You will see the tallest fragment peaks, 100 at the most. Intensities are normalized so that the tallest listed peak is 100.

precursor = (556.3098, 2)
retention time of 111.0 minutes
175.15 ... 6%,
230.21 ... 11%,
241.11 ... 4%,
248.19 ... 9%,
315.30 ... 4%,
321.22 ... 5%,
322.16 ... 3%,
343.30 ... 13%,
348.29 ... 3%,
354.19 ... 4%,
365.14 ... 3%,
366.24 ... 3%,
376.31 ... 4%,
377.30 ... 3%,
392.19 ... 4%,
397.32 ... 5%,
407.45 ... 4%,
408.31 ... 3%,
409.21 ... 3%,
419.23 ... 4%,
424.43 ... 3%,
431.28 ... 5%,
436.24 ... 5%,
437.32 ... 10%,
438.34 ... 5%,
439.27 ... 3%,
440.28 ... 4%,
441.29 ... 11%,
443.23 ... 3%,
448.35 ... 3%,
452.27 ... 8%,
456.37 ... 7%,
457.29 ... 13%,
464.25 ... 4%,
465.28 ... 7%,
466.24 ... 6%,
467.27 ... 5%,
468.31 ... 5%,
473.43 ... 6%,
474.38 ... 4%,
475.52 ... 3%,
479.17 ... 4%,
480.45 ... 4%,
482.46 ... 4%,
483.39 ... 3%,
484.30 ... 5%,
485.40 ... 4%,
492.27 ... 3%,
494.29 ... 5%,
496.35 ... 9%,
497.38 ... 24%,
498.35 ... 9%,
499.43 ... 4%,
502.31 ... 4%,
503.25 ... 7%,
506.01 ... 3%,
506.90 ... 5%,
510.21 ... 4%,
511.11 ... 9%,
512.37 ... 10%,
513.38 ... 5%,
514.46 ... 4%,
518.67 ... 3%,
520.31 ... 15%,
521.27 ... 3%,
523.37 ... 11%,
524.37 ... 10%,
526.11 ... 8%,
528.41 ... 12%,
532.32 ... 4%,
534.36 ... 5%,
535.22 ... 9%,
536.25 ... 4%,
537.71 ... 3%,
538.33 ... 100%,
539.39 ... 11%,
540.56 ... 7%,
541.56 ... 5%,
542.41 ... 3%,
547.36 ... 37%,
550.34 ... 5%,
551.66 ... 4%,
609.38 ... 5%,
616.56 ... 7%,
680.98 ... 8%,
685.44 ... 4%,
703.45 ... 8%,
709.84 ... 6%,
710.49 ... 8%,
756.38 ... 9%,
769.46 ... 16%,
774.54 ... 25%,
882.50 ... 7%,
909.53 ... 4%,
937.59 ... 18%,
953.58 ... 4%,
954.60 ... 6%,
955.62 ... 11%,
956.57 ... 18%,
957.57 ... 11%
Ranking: {"(tmt)-LC(cam)LSAYR": 0.98}
Molecular formula: C46[13C]4H83N12[15N]O13S; Mass error: -0.7 ppm; Explained intensity: 20%; Cleavages seen: 6 of 6; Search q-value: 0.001; Source protein: Polypeptide N-acetylgalactosaminyltransferase 4 (Galnt4, O08832); Residues: 546-552; Neutral mass: 1110.605 Da
Interpreted peaks: p-H2O++ = 547.36 | b5+ = 774.54 | b6+ = 937.59 | y6+ = 769.46 | b1+ = 343.30 | y4+ = 496.35 | b4+ = 703.45 | y1+ = 175.15 | y2-NH3+ = 321.22 | y5+ = 609.38 | b4-H2O+ = 685.44 | a1+ = 315.30 | y3+ = 409.21

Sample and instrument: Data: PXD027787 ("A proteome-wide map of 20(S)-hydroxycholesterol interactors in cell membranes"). The sample was sourced from Mus musculus. Enzyme used for proteolysis: trypsin. The experiment used CID for fragmentation. The fragment scans are low resolution (about ±0.5 m/z).